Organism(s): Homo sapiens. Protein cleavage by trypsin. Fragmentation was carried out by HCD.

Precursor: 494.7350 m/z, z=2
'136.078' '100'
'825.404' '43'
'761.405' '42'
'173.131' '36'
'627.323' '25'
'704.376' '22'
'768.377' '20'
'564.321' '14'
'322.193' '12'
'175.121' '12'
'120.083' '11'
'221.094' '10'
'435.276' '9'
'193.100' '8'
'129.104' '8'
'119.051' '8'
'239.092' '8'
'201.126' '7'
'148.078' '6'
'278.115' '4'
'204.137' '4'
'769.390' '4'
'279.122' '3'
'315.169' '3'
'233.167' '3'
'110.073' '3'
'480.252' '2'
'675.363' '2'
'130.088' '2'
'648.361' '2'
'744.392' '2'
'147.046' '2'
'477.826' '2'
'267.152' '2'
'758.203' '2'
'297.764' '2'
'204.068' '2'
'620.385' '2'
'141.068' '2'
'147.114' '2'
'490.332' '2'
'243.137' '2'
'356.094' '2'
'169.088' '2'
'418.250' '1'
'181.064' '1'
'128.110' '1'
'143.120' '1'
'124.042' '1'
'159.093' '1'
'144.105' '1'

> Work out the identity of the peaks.
immonium F (120.083), immonium Y (136.078), y(1) (175.121), a(2) (193.100), b(2) (221.094), int EL (243.137), b(3) (278.115), y(2) (322.193), y(3)-NH3 (418.250), y(3) (435.276), y(4) (564.321), y(6)-CH4SO (704.376), y(7)-CH4SO (761.405), y(6) (768.377), y(7) (825.404)

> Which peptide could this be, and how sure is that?
YGGM[Oxidation]ELFR
Assignment confidence: confident, 99%
Other contenders: -